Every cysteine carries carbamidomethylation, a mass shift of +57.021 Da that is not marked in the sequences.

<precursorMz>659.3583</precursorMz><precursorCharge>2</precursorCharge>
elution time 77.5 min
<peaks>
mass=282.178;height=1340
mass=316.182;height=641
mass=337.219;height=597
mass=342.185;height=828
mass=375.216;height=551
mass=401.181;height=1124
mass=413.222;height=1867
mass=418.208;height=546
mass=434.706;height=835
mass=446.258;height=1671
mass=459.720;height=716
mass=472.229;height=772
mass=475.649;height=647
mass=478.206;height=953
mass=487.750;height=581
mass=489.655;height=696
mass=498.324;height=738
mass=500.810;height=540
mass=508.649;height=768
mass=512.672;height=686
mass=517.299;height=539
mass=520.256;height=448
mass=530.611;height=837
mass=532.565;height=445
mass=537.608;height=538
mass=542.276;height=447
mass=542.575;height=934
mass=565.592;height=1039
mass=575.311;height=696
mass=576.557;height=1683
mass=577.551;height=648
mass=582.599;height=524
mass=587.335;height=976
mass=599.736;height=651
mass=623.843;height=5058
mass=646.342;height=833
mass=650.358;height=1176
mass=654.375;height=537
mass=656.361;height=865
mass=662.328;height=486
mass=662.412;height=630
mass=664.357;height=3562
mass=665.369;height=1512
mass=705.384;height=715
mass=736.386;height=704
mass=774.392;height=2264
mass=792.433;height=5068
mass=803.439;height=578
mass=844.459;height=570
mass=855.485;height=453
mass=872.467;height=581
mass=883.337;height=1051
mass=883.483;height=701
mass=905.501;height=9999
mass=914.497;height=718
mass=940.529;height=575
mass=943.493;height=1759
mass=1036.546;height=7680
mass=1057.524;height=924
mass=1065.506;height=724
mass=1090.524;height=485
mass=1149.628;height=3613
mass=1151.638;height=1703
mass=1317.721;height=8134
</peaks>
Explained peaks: 282.18 [b3] | 342.19 [int(PLM)] | 375.22 [y3] | 413.22 [b4] | 418.21 [int(QFAA)] | 446.26 [y4] | 517.30 [y5] | 520.26 [int(MLQF)] | 575.31 [y10²⁺] | 623.84 [y11²⁺] | 646.34 [y6-H2O] | 650.36 [prec-H2O²⁺] | 654.38 [b6] | 664.36 [y6] | 792.43 [y7] | 872.47 [b8] | 905.50 [y8] | 943.49 [b9] | 1036.55 [y9] | 1149.63 [y10] | 1317.72 [prec]
Candidate: APLMLQFAALDK (prob. 99%)
Precursor neutral mass: 1316.702 Da

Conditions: Digestion enzyme: trypsin. Acquisition instrument: timsTOF Pro.